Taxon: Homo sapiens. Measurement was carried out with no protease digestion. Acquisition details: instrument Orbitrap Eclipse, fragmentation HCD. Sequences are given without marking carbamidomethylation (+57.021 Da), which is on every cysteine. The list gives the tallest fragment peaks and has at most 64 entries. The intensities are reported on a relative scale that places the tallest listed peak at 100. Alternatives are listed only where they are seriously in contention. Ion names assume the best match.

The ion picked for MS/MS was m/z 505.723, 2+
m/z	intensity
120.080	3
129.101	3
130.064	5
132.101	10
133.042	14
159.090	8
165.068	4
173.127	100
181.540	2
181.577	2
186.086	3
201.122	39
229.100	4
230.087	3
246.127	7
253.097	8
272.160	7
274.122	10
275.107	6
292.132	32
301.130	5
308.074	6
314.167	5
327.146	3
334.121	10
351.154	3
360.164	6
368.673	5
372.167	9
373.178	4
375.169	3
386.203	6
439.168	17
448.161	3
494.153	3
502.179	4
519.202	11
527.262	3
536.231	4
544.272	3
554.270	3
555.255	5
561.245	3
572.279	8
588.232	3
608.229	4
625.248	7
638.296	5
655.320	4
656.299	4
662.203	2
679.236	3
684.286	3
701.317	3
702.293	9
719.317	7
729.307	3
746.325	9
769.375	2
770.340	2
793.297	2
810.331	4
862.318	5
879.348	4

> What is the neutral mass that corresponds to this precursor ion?
In daltons, 1009.431, from (m/z − 1.00728) × 2.

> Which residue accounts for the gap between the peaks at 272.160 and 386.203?
Here the gap is 114.043, a match for asparagine (N) with its residue mass of 114.043.

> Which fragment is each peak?
132.101 = y1 | 133.042 = imm C(cam) | 159.090 = imm W | 173.127 = a2 | 186.086 = int AN | 201.122 = b2 | 272.160 = b3 | 274.122 = y2-H2O | 292.132 = y2 | 301.130 = int NW | 308.074 = int M(+15.99)C | 334.121 = int WM(+15.99) | 372.167 = int ANW | 375.169 = y3-CH4SO | 386.203 = b4 | 439.168 = y3 | 448.161 = int NWM(+15.99) | 494.153 = int WM(+15.99)C | 519.202 = int ANWM(+15.99) | 554.270 = b5-H2O | 555.255 = b5-NH3 | 561.245 = y4-CH4SO | 572.279 = b5 | 625.248 = y4 | 655.320 = b6-CH4SO | 702.293 = b6-NH3 | 719.317 = b6 | 746.325 = y6-CH4SO | 793.297 = y6-NH3 | 810.331 = y6 | 862.318 = b7-NH3 | 879.348 = b7

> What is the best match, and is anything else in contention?
SLANWM(+15.99)CL (confidence 99%)

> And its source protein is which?
Lysozyme C (LYZ, P61626), residues 42 to 49.

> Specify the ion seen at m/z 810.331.
At m/z 810.331 the ion is y6, which denotes the last 6 residues (ANWMCL), charge 1+.